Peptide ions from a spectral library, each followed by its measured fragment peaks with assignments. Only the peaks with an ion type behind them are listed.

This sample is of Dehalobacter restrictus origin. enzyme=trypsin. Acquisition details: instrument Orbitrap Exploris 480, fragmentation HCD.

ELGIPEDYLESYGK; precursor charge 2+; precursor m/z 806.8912
129.102 2 y1-H2O
130.086 1 y1-NH3
136.076 2 imm(Y)
143.118 27 internal LG-CO
147.113 2 y1
171.113 2 internal LG
186.124 2 y2-H2O
199.108 5 internal PE-CO
204.134 6 y2
215.139 27 a2
225.124 49 b2-H2O
227.103 7 internal PE
243.134 18 b2
279.098 1 internal DY
282.145 15 b3-H2O
300.156 58 b3
330.166 1 internal LES
342.130 14 internal PED
367.198 5 y3
385.244 16 a4
392.182 2 internal DYL
395.228 1 b4-H2O
406.197 1 internal YLE
408.141 1 internal EDY
413.239 4 b4
454.230 17 y4
493.228 1 internal YLES
505.193 10 internal PEDY
521.227 2 internal EDYL
565.263 3 y5-H2O
583.272 14 y5
591.769 2 y10-H2O(2+)
600.774 19 y10(2+)
618.276 8 internal PEDYL
696.356 9 y6
747.319 10 internal PEDYLE
859.419 11 y7
974.446 13 y8
1085.479 1 y9-H2O
1103.489 8 y9
1182.530 5 y10-H2O
1200.541 100 y10
1370.647 5 y12
Reliability: 99%

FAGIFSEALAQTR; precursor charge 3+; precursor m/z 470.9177
120.081 56 imm(F)
143.118 8 internal GI-CO
157.134 10 internal AL-CO
158.092 3 y1-NH3
171.113 2 internal GI
175.119 11 y1
183.076 2 internal EA-H2O
185.129 6 internal AL
189.087 1 internal SE-CO
191.118 10 a2
199.072 5 internal SE-H2O
200.103 4 internal AQ
201.087 1 internal EA
207.113 2 internal FS-CO
217.082 4 internal SE
217.097 3 internal FS-H2O
219.113 10 b2
235.109 4 internal FS
238.136 1 y4(2+)
242.150 4 internal AGI
256.166 1 internal ALA
259.141 8 y2-NH3
270.109 1 internal SEA-H2O
276.135 15 b3
276.166 11 y2
288.120 3 internal SEA
294.677 3 y5(2+)
346.138 4 internal FSE-H2O
361.223 14 a4
364.149 1 internal FSE
386.215 3 y3-H2O
387.198 8 y3-NH3
389.219 9 b4
404.225 30 y3
435.189 3 internal FSEA
457.251 2 y4-H2O
458.238 10 y4-NH3
475.262 100 y4
503.253 2 y9-NH3(2+)
508.291 5 a5
536.289 3 b5
570.332 2 y5-H2O
571.322 1 y5-NH3
588.346 48 y5
623.319 2 b6
659.383 32 y6
724.369 2 a7
734.349 3 b7-H2O
752.361 3 b7
770.415 2 y7-H2O
788.424 9 y7
795.400 2 a8
805.389 2 b8-H2O
823.404 1 b8
875.458 10 y8
1022.527 2 y9
Reliability: 99%